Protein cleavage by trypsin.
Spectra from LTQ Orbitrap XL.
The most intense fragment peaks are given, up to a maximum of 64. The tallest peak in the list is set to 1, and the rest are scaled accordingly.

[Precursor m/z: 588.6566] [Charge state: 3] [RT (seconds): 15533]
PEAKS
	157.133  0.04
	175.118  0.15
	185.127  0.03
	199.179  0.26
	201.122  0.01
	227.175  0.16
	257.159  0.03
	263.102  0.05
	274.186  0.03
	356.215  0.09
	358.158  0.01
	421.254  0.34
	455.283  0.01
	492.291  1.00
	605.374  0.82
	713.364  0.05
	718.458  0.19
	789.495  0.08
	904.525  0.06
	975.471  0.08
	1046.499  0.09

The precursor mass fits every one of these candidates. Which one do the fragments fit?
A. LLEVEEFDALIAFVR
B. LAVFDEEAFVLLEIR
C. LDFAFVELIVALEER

Option A, LLEVEEFDALIAFVR. b and y ions matched in the spectrum: 14 for A, 2 for B and 1 for C.

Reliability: 99%
Ions assigned:
mz,ion
492.291,y4
605.374,y5
421.254,y3
199.179,a2
718.458,y6
227.175,b2
175.118,y1
1046.499,b9
356.215,b3
789.495,y7
975.471,b8
904.525,y8
713.364,b6
263.102,internal FD
157.133,internal AL-CO
257.159,y2-NH3
274.186,y2
185.127,internal AL
455.283,b4
358.158,internal EVE